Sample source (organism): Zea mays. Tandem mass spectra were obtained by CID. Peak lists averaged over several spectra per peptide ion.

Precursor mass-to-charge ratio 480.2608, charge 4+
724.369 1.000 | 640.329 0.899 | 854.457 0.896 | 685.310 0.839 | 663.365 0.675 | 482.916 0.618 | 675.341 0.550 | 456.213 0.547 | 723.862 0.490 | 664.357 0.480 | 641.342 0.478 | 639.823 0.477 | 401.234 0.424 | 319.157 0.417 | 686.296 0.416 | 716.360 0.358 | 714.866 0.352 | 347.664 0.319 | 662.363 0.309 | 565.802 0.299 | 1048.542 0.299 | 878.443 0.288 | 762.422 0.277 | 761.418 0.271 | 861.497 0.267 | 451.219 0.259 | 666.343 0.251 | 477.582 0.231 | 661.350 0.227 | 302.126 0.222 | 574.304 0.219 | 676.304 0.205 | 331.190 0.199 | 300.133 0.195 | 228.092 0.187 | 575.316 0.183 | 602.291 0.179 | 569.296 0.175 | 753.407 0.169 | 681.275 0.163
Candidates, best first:
* ASSILPAMVGHTIAIHN[+0.9840]GK 99%
Elemental formula: C84H140N24O25S; Monoisotopic mass: 1917.0142 Da; Share of listed intensity explained: 53%; Cleavages seen: 9 of 18; Residues whose order the peaks leave open: A1-L5, P6-M8, G10-H11, N17-K19
Fragment ions:
724.369 1.000 "unassigned" | 640.329 0.899 "y6+" | 854.457 0.896 "y8+" | 685.310 0.839 "unassigned" | 663.365 0.675 "unassigned" | 482.916 0.618 "y14+++" | 675.341 0.550 "b14++" | 456.213 0.547 "y4+" | 723.862 0.490 "y14++" | 664.357 0.480 "unassigned" | 641.342 0.478 "y6+ M+1" | 639.823 0.477 "b13++" | 401.234 0.424 "internal-SSIL" | 319.157 0.417 "y3+" | 686.296 0.416 "unassigned" | 716.360 0.358 "unassigned" | 714.866 0.352 "y14-H2O++" | 347.664 0.319 "unassigned" | 662.363 0.309 "unassigned" | 565.802 0.299 "y11-NH3++" | 1048.542 0.299 "y10+" | 878.443 0.288 "unassigned" | 762.422 0.277 "unassigned" | 761.418 0.271 "unassigned" | 861.497 0.267 "unassigned" | 451.219 0.259 "unassigned" | 666.343 0.251 "b14-H2O++" | 477.582 0.231 "unassigned" | 661.350 0.227 "unassigned" | 302.126 0.222 "y3-NH3+" | 574.304 0.219 "y11++" | 676.304 0.205 "unassigned" | 331.190 0.199 "unassigned" | 300.133 0.195 "internal-PAM" | 228.092 0.187 "b3-H2O+" | 575.316 0.183 "unassigned" | 602.291 0.179 "unassigned" | 569.296 0.175 "y5+" | 753.407 0.169 "y7+" | 681.275 0.163 "unassigned"